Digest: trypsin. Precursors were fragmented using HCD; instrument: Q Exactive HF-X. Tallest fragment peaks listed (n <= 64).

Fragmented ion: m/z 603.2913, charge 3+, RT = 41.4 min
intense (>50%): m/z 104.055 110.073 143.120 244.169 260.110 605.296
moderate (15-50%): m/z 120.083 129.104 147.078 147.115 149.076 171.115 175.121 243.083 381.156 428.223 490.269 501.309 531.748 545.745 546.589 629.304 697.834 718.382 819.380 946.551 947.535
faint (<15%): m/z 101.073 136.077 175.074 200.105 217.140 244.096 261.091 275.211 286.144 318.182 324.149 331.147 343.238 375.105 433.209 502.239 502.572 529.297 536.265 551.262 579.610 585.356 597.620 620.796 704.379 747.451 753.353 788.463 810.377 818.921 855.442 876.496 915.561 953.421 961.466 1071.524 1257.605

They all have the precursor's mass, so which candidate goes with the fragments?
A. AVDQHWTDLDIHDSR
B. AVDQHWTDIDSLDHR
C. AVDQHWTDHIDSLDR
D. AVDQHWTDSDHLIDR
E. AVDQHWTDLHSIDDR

Final answer: C, AVDQHWTDHIDSLDR.

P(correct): 99%
Peak assignments:
101.07  immonium Q
110.07  immonium H
143.12  a2
171.12  b2
175.12  y1
244.10  internal DQ
286.14  b3
324.15  internal HW
381.16  internal DQH
428.22  y7++
490.27  y4
536.27  y9++
545.75  b9++
546.59  y13+++
551.26  b5
579.61  y14+++
597.62  precursor-NH3+++
605.30  y5
620.80  y10-NH3++
629.30  y10++
697.83  y11++
718.38  y6
753.35  y12-NH3++
810.38  y13-H2O++
819.38  y13++
855.44  y7
953.42  b8
1071.52  y9
1257.61  y10